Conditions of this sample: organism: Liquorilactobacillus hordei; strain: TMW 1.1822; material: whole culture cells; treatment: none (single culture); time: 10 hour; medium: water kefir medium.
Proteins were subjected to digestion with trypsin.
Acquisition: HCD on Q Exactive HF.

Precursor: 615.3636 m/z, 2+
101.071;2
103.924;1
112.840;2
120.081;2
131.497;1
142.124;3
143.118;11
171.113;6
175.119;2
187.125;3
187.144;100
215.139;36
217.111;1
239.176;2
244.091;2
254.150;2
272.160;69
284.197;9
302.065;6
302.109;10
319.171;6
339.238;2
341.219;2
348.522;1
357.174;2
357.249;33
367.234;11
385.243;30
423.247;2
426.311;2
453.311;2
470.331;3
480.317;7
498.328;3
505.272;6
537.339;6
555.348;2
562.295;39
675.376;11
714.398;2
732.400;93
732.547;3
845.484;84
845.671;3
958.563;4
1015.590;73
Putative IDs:
- TIGIIGLGSVGSR - 0.99
Modifications: none | Molecular formula: C53H96N16O17 | Matched intensity: 93% | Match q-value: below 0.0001 | Protein: D-3-phosphoglycerate dehydrogenase (BSQ49_11115, A0A3Q8CDC4) | Protein positions: 136-148 | Protein's organism: Liquorilactobacillus hordei | Measured neutral mass: 1228.713 Da | Residues whose order the peaks leave open: T1-I2, S9-V10, G11-S12
Assignments: a2 at 187.144, y8 at 732.400, y9 at 845.484, y11 at 1015.590, b3 at 272.160, y6 at 562.295, b2 at 215.139, a4 at 357.249, b4 at 385.243, y7 at 675.376, IG-CO internal at 143.118, b4-H2O at 367.234, IGI internal at 284.197, b5-H2O at 480.317, b6-H2O at 537.339, y3 at 319.171, IG internal at 171.113, y5 at 505.272, y10 at 958.563, a5 at 470.331, b5 at 498.328, b3-H2O at 254.150, y1 at 175.119, y9++ at 423.247, GIIG internal at 341.219, b6 at 555.348